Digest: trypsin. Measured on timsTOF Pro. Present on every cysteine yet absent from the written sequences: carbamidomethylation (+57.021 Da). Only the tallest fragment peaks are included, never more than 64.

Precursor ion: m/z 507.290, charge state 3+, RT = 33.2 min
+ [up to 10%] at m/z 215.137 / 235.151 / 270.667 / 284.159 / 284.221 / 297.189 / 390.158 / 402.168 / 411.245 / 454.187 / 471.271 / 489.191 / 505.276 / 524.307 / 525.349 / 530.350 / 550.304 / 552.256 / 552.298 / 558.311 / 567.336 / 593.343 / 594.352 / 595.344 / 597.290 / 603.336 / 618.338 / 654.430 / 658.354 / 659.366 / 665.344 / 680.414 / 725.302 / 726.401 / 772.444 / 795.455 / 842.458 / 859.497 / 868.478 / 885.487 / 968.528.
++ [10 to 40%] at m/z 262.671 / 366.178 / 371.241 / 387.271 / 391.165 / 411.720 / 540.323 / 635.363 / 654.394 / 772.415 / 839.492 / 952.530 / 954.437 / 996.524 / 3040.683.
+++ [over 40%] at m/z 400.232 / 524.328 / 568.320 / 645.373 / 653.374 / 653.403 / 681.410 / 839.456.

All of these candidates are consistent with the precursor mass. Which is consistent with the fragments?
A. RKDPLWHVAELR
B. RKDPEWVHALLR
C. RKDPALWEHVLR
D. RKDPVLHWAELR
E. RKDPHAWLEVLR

Which one? C, RKDPALWEHVLR. The b and y ion matches total 3 for A, 2 for B, 11 for C, 3 for D and 3 for E.

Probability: 99%
Marked peaks: y3 at 387.271 | y4 at 524.328 | y4++ at 262.671 | y5 at 653.374 | y6 at 839.456 | y7 at 952.530 | y10++ at 618.338 | b3 at 400.232 | b5 at 568.320 | b6 at 681.410 | b8 at 996.524 | y5-H2O at 635.363 | y6-NH3++ at 411.720 | y9-NH3++ at 552.298 | b5-H2O at 550.304 | a5 at 540.323 | a8 at 968.528 | internal EHV at 366.178 | internal WEHV at 552.256